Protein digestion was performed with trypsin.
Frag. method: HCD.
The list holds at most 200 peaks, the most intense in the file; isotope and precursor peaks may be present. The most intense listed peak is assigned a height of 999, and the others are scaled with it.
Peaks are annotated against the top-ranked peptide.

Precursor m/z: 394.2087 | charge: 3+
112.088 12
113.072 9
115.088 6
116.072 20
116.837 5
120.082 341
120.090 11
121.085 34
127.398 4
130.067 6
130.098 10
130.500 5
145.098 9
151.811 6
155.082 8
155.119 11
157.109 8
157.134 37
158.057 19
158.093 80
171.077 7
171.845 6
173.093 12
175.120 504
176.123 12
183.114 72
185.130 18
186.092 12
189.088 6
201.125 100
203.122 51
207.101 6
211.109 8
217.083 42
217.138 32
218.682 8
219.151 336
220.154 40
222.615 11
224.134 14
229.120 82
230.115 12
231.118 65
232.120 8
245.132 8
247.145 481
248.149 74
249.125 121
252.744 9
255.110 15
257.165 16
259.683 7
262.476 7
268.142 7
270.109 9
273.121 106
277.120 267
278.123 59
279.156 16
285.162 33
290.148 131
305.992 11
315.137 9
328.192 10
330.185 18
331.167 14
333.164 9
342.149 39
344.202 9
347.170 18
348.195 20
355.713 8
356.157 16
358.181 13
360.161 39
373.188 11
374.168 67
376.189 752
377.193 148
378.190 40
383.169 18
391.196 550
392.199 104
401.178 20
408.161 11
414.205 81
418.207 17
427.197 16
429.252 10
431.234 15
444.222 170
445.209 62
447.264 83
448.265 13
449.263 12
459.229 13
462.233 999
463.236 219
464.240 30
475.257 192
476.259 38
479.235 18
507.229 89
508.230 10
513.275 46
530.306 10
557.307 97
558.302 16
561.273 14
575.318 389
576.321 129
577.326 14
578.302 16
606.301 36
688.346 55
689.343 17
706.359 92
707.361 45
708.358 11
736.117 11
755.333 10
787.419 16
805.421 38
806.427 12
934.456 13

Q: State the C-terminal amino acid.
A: That is arginine (R).

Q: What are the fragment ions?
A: 175.120 -> y1, 290.148 -> y2, 391.196 -> y3, 462.233 -> y4, 575.318 -> y5, 706.359 -> y6, 805.421 -> y7, 247.145 -> b2, 376.189 -> b3, 475.257 -> b4, 606.301 -> b5, 157.109 -> y1-H2O, 158.093 -> y1-NH3, 273.121 -> y2-NH3, 373.188 -> y3-H2O, 374.168 -> y3-NH3, 444.222 -> y4-H2O, 445.209 -> y4-NH3, 222.615 -> y4-H2O^2, 557.307 -> y5-H2O, 279.156 -> y5-H2O^2, 688.346 -> y6-H2O, 787.419 -> y7-H2O, 459.229 -> y8-NH3^2, 358.181 -> b3-H2O, 219.151 -> a2, 348.195 -> a3, 447.264 -> a4, 578.302 -> a5, 145.098 -> int(AT-CO), 155.082 -> int(AT-H2O), 157.134 -> int(LA-CO), 173.093 -> int(AT), 185.130 -> int(LA), 189.088 -> int(TD-CO), 201.125 -> int(EV-CO), 203.122 -> int(VM-CO), 211.109 -> int(EV-H2O), 217.083 -> int(TD), 217.138 -> int(ML-CO), 229.120 -> int(EV), 231.118 -> int(VM), 245.132 -> int(ML), 249.125 -> int(FE-CO), 277.120 -> int(FE), 342.149 -> int(EVM-H2O), 344.202 -> int(VML), 360.161 -> int(EVM), 507.229 -> int(FEVM), 112.088 -> imm(R-NH3), 120.082 -> imm(F), 121.085 -> imm(F) isotope, 176.123 -> y1 isotope, 220.154 -> a2 isotope, 232.120 -> int(VM) isotope, 248.149 -> b2 isotope, 278.123 -> int(FE) isotope, 377.193 -> b3 isotope, 392.199 -> y3 isotope, 448.265 -> a4 isotope, 463.236 -> y4 isotope, 464.240 -> y4 2nd isotope, 476.259 -> b4 isotope, 508.230 -> int(FEVM) isotope, 576.321 -> y5 isotope, 577.326 -> y5 2nd isotope, 689.343 -> y6-H2O isotope, 707.361 -> y6 isotope, 806.427 -> y7 isotope

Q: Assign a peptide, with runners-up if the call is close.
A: VFEVMLATDR
Estimated confidence: 0.99

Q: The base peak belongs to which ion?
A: Peak m/z 462.233 -> y4: the last 4 residues (ATDR), charge 1+.